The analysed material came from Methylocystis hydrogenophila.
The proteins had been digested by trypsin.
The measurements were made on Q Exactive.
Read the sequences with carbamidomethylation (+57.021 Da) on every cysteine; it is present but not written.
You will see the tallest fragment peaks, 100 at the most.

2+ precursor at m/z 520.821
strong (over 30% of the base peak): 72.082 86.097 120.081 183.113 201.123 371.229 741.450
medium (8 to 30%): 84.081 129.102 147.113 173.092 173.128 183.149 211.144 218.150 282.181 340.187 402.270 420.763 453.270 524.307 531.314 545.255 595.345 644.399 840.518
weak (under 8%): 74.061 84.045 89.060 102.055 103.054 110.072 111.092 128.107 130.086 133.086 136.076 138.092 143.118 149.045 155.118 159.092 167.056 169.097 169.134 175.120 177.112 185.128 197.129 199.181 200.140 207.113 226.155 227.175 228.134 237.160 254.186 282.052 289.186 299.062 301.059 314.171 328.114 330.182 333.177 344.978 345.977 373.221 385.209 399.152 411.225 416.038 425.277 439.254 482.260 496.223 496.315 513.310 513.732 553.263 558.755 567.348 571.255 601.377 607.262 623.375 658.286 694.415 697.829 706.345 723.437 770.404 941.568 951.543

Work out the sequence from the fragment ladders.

The 2+ precursor at m/z 520.821 corresponds to a neutral mass of 1039.627 Da.

y series from the C-terminal end, starting value H2O + H+ (19.018):
y1 147.113: +128.095 = K
y2 218.150: +71.037 = A
y3 289.186: +71.036 = A
y4 402.270: +113.084 = L/I
y5 531.314: +129.044 = E
y6 644.399: +113.085 = L/I
y7 741.450: +97.051 = P
y8 840.518: +99.068 = V
y9 941.568: +101.050 = T
Difference between MH+ and the last y ion: 99.07 = V

Peptide: VTVPIELAAK | calculated mass: 1039.628 Da. Caveat: nothing in these steps tells L from I.

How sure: 0.99
Identified fragments: 147.113 (y1), 218.150 (y2), 289.186 (y3), 402.270 (y4), 531.314 (y5), 644.399 (y6), 741.450 (y7), 371.229 (y7²⁺), 840.518 (y8), 420.763 (y8²⁺), 941.568 (y9), 201.123 (b2), 129.102 (y1-H2O), 130.086 (y1-NH3), 200.140 (y2-H2O), 723.437 (y7-H2O), 183.113 (b2-H2O), 282.181 (b3-H2O), 173.128 (a2), 169.134 (int VP-CO), 183.149 (int PI-CO), 185.128 (int LA), 197.129 (int VP), 211.144 (int PI), 314.171 (int ELA), 340.187 (int PIE), 385.209 (int ELAA), 439.254 (int VPIE), 453.270 (int PIEL), 524.307 (int PIELA), 595.345 (int PIELAA), 72.082 (imm V), 74.061 (imm T), 84.045 (imm E-H2O), 84.081 (imm K-NH3), 86.097 (imm L/I), 102.055 (imm E)